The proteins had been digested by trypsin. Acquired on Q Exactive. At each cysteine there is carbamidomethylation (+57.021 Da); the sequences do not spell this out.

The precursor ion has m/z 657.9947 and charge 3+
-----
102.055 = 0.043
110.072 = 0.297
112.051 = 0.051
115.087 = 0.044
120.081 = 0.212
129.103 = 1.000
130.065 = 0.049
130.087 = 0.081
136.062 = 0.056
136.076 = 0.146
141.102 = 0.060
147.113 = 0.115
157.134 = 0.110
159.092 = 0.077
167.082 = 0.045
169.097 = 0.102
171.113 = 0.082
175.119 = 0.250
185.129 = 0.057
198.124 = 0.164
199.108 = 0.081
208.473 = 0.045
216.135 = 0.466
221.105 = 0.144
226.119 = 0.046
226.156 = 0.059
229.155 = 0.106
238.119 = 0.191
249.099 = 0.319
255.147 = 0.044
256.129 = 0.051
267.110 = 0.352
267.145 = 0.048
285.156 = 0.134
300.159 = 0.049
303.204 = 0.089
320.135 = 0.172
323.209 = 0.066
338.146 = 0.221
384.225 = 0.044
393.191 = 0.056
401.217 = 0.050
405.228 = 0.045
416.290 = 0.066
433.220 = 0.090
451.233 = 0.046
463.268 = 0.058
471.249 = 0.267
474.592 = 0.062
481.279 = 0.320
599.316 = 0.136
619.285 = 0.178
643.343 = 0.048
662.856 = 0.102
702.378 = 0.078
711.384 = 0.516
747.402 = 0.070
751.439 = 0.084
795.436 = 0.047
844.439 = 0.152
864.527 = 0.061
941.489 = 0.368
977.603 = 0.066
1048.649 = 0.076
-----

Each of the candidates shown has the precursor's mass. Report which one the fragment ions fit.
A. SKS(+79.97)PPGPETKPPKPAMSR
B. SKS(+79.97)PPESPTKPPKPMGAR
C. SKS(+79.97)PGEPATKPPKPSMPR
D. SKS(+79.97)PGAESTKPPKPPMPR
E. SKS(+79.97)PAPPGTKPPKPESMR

(E)
b and y ions matched in the spectrum: 4 for A, 3 for B, 3 for C, 3 for D and 10 for E.

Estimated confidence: highly likely, 95%
Other candidates: S(+79.97)KSPAPPGTKPPKPESMR - less likely, 5%
Explained peaks (first sequence):
ion	m/z
y1	175.119
y3	393.191
y5	619.285
y7	844.439
y8	941.489
y8++	471.249
y12++	662.856
y13++	711.384
y15++	795.436
b2	216.135
y13-H2O++	702.378
b2-H2O	198.124
b2-NH3	199.108
b3-H3PO4	285.156
b5-H2O++	267.110
PGT-H2O internal	238.119
PGT internal	256.129
KPP internal	323.209
PGTK internal	384.225
PPGTK internal	481.279
immonium E	102.055